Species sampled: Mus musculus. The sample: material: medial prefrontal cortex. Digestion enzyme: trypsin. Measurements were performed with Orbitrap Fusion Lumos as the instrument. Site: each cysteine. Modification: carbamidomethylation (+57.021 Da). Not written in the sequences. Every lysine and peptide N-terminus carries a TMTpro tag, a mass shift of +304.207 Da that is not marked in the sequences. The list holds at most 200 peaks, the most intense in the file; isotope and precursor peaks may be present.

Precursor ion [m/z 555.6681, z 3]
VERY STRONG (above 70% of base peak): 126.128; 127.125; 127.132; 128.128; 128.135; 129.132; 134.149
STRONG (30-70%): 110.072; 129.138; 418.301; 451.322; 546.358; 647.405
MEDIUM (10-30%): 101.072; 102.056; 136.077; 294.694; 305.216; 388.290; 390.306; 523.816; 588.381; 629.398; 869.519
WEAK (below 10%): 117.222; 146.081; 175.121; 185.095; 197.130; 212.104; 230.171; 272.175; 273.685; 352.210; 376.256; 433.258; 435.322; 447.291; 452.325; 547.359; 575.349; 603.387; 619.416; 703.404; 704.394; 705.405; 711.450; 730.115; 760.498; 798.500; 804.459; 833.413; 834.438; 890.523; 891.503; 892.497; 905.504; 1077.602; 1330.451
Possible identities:
#1 IQTLTTDHK, 0.99
Calculated monoisotopic mass: 1663.9754 Da
Precursor mass error: +4.2 ppm
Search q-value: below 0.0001
From protein: 1-phosphatidylinositol 4,5-bisphosphate phosphodiesterase (Plcb4, Q91UZ1)
Protein positions: 1002-1010
Protein's organism: Mus musculus
Annotated peaks:
- 128.128: reporter ion
- 129.132: reporter ion
- 127.125: reporter ion
- 127.132: reporter ion
- 128.135: reporter ion
- 126.128: reporter ion
- 134.149: reporter ion
- 129.138: reporter ion
- 110.072: immonium H
- 451.322: y1+
- 418.301: b1+
- 546.358: b2+
- 647.405: b3+
- 294.694: y2++
- 305.216: tag ion
- 588.381: y2+
- 629.398: b3-H2O+
- 101.072: immonium Q
- 390.306: a1+
- 703.404: y3+
- 760.498: b4+
- 905.504: y5+
- 804.459: y4+
- 1077.602: b7+
- 452.325: y1+ iso1
- 619.416: a3+
- 352.210: y3++
- 547.359: b2+ iso1